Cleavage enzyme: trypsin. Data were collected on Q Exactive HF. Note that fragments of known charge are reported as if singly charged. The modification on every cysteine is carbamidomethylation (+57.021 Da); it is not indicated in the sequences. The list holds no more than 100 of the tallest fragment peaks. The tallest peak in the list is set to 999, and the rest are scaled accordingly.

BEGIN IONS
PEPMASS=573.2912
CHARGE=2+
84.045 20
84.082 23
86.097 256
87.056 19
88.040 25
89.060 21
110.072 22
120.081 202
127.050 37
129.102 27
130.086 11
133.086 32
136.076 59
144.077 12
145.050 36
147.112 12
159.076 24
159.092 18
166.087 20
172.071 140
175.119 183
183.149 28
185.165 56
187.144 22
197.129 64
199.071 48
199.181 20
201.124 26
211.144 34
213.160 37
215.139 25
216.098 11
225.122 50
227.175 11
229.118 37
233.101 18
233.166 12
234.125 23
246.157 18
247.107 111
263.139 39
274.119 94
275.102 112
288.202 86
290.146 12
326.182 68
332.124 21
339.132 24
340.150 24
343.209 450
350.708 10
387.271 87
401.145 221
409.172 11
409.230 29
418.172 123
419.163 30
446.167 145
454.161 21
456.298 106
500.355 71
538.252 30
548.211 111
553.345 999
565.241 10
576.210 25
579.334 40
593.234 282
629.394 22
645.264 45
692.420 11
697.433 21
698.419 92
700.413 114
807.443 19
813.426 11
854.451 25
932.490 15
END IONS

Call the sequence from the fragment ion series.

The precursor, m/z 573.2912 with charge state 2+, has neutral mass 1144.568 Da.

Starting from water plus a proton (19.018), the y series reads from the C-terminus:
y1 175.119: +156.101 = R
y2 246.157: +71.038 = A
y3 343.209: +97.052 = P
y4 456.298: +113.089 = L/I
y5 553.345: +97.047 = P
y6 700.413: +147.068 = F
From the final y ion to the whole peptide (MH+): 445.16 = a gap, left open

b series, read from the N-terminus, beginning at a proton (1.007):
b 275.102: +274.095 = a gap, left open
b 332.124: +57.022 = G
b 446.167: +114.043 = N
b 593.234: +147.067 = F

Sequence with mass gaps: <274.095>GNFPLPAR. L = Leu or Ile.

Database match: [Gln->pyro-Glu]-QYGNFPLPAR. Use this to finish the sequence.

274.095: [Gln->pyro-Glu]-QY, 274.095 by calculation
The whole peptide comes to 1144.567 Da, against 1144.568 measured.

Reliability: 99%
Fragment assignments:
- y1+, 175.119
- y2+, 246.157
- y3+, 343.209
- y4+, 456.298
- y5+, 553.345
- y6+, 700.413
- y6++, 350.708
- b2+, 275.102
- b3+, 332.124
- b4+, 446.167
- b5+, 593.234
- y3-NH3+, 326.182
- y8-NH3+, 854.451
- b5-NH3+, 576.210
- a1+, 84.045
- a2+, 247.107
- a4+, 418.172
- a5+, 565.241
- internal-GN-CO, 144.077
- internal-GN, 172.071
- internal-PL-CO, 183.149
- internal-PL, 211.144
- imm. L/I, 86.097
- imm. N, 87.056
- imm. F, 120.081
- imm. Y, 136.076